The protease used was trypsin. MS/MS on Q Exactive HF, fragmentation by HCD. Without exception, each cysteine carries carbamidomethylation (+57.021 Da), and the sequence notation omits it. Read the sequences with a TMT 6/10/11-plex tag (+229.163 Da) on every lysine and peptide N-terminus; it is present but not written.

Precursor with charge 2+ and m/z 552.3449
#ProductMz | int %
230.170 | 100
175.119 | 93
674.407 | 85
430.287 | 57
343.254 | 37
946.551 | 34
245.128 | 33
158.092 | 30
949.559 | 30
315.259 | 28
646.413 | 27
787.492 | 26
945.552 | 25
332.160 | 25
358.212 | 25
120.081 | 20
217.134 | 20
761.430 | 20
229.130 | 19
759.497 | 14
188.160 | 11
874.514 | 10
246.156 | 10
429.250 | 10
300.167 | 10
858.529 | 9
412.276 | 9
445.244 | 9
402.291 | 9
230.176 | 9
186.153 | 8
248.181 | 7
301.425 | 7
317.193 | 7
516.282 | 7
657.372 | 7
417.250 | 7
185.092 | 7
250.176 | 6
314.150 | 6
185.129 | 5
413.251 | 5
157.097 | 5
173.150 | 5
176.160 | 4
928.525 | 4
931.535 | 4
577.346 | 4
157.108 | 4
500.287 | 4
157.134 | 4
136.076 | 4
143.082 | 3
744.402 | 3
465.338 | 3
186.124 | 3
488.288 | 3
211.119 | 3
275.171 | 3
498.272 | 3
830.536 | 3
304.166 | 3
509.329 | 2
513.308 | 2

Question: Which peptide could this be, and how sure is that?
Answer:
1. LSPFLAAR (confidence 0.99)

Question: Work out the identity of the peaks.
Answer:
imm. F 120.081
internal-AA 143.082
internal-SP-CO 157.097
y1-H2O 157.108
internal-LA-CO 157.134
y1-NH3 158.092
y1 175.119
internal-SP 185.092
internal-LA 185.129
internal-PF-CO 217.134
y2-NH3 229.130
cleaved tag 230.170
internal-PF 245.128
y2 246.156
y3-NH3 300.167
internal-SPF-H2O 314.150
a1 315.259
y3 317.193
internal-SPF 332.160
b1 343.254
internal-PFL 358.212
a2 402.291
b2-H2O 412.276
y4-NH3 413.251
internal-PFLA 429.250
b2 430.287
internal-SPFL 445.244
internal-PFLAA 500.287
b3-H2O 509.329
y5 577.346
a4 646.413
y6-NH3 657.372
b4 674.407
y7-NH3 744.402
a5 759.497
y7 761.430
b5 787.492
a6 830.536
b6 858.529